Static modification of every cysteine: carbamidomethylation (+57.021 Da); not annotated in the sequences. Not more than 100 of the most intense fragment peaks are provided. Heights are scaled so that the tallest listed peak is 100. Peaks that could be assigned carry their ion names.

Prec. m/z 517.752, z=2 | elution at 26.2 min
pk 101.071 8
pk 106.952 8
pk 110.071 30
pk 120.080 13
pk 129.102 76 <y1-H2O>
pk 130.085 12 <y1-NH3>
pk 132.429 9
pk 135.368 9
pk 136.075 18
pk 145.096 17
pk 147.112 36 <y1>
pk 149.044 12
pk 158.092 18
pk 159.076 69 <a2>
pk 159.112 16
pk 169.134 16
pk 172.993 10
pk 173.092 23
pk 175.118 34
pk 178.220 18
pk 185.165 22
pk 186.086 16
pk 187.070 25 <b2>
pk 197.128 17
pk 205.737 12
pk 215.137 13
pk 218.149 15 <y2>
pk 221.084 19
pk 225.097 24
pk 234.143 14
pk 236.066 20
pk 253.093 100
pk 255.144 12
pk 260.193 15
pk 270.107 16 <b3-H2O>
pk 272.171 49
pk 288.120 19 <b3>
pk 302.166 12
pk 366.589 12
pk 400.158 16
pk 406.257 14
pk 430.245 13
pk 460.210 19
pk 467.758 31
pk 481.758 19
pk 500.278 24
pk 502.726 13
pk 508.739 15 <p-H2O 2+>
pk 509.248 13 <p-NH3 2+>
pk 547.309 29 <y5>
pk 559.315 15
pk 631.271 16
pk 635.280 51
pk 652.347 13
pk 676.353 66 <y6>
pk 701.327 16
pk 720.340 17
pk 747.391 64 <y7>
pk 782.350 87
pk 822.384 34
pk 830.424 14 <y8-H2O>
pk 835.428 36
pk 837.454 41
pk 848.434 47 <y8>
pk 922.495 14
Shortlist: {"DATAETDLAK": 0.99}
Elemental formula: C42H71N11O19
Calculated mass: 1033.4928 Da
Bond coverage: 6 of 9
Protein: Protein disulfide-isomerase A4 (PDIA4, P13667)
Position in protein: 236-245
Taxon: Homo sapiens
Neutral mass: 1033.489 Da
Residues whose order the peaks leave open: D1-A2, T6-L8

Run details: The sample is from Homo sapiens. Sample conditions: material: retinal pigment epithelium, organelle-enriched fraction; clinical group: early AMD (Minnesota Grading System stage 2). Proteolytic enzyme: trypsin. MS instrument: Orbitrap Fusion Lumos.